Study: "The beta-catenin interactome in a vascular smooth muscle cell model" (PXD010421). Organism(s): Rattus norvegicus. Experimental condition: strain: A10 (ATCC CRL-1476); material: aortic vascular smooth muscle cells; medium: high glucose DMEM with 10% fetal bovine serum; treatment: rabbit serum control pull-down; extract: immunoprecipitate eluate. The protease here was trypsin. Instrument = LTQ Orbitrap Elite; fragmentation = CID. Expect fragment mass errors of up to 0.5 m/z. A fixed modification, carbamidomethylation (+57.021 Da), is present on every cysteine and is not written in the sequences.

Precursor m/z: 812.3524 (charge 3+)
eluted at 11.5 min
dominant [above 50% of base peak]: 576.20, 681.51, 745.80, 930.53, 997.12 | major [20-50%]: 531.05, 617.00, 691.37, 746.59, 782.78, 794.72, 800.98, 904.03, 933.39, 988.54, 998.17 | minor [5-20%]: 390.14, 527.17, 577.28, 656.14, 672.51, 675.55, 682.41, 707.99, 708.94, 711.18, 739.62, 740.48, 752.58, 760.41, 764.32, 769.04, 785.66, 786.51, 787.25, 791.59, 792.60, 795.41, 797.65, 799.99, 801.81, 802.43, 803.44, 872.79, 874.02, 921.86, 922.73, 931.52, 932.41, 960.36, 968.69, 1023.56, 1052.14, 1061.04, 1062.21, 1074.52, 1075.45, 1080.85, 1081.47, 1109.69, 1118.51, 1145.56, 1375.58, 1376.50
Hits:
  AENKGENESDEGDKIQDGENEK [99%]
Mass error: -0.6 ppm
Intensity explained: 59%
Bond coverage: 14 of 21
Observed mass: 2434.035 Da
Annotation: 390.14 (y3), 531.05 (y9²⁺), 576.20 (y5), 577.28 (y5 M+1), 617.00 (y11²⁺), 672.51 (y12-H2O²⁺), 681.51 (y12²⁺), 691.37 (y6), 707.99 (y19³⁺), 745.80 (y20³⁺), 752.58 (b14²⁺), 782.78 (y14²⁺), 799.99 (b15-H2O²⁺), 802.43 (y7-NH3), 872.79 (b16²⁺), 904.03 (y16²⁺), 930.53 (b17²⁺), 932.41 (y8), 968.69 (y17²⁺), 997.12 (y18²⁺), 1023.56 (b19²⁺), 1052.14 (y19-H2O²⁺), 1061.04 (y19²⁺), 1074.52 (b10), 1075.45 (b10 M+1), 1080.85 (b20²⁺), 1375.58 (b13), 1376.50 (b13 M+1)